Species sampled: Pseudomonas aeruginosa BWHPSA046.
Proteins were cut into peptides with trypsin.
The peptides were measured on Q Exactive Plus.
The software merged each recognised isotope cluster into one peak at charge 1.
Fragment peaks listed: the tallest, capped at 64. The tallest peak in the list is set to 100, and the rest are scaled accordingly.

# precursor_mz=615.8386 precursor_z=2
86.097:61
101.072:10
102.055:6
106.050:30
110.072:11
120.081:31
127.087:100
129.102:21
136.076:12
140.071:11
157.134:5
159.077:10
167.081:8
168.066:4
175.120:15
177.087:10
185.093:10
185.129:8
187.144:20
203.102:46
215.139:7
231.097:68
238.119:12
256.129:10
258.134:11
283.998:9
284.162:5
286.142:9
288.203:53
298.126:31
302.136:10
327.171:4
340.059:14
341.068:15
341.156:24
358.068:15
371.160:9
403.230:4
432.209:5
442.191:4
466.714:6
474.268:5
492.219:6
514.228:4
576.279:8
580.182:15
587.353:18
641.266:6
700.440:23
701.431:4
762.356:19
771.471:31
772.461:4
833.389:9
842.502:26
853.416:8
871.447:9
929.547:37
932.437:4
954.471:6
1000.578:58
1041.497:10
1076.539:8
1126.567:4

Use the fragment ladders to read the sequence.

The precursor is at m/z 615.8386, its charge is 2+, and its neutral mass is 1229.663 Da.

Reading from the C-terminal end, the y series starts at water plus a proton (19.018):
y1 175.120: +156.102 = R
y2 288.203: +113.083 = L/I
y3 403.230: +115.027 = D
y4 474.268: +71.038 = A
y5 587.353: +113.085 = L/I
y6 700.440: +113.087 = L/I
y7 771.471: +71.031 = A
y8 842.502: +71.031 = A
y9 929.547: +87.045 = S
y10 1000.578: +71.031 = A
From the end of the y ladder to the whole peptide (MH+): 230.09 = a gap that fits E + T, or M + V (order open)

b series, N-terminal residue first, counted from a proton (1.007):
b2 231.097: +230.090 = a gap that fits E + T, or M + V (order open)
b3 302.136: +71.039 = A

That gives <gap 230.090>ASAALLADLR; these steps do not settle the rest. Mass does not tell L from I, so L stands for either.

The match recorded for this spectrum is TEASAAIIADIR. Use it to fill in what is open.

The gap of 230.090 is TE, calculated 230.090.
Peptide mass: 1229.662 Da (calculated).

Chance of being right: 0.99
Ions assigned:
175.12 y1
288.20 y2
403.23 y3
474.27 y4
587.35 y5
700.44 y6
771.47 y7
842.50 y8
929.55 y9
1000.58 y10
231.10 b2
302.14 b3
371.16 b4-H2O
442.19 b5-H2O
203.10 a2
157.13 internal AI-CO
159.08 internal AS
185.13 internal AI
86.10 Imm-L/I
102.06 Imm-E